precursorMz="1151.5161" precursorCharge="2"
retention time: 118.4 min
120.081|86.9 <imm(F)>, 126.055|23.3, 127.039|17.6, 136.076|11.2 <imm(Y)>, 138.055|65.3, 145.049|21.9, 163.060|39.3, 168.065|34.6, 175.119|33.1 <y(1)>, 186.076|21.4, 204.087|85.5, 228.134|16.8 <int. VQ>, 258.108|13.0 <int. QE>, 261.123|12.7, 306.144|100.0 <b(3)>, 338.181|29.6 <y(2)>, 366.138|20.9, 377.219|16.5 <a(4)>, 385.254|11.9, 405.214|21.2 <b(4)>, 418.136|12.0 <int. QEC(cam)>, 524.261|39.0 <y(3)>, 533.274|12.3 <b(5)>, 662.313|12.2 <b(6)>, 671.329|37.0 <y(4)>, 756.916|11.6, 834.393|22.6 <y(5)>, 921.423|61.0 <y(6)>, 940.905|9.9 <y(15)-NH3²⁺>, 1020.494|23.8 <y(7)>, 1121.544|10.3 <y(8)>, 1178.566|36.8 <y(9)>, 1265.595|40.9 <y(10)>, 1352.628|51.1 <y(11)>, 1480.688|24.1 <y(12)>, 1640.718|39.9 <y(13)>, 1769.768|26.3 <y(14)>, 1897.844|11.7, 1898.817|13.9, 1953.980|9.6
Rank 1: TGFVQEC(cam)QSSGTVSYFWYR
Estimated probability: 0.99
Modified residues: carbamidomethylation on C7 | Elemental formula: C104H144N26O32S | Calculated mass: 2301.0161 Da | Precursor error: +0.7 ppm | Intensity explained: 66% | Backbone bonds with an ion: 16 of 18 | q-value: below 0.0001 | Neutral mass: 2301.018 Da | Order not shown by the fragments: T1-F3

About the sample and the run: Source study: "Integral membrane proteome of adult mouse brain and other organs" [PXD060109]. Organism(s): Mus musculus. Recorded for this sample: genotype: wild type; material: kidney; extract: integral membrane fraction (carbonate-extracted); time: adult. Proteins were cut into peptides with trypsin.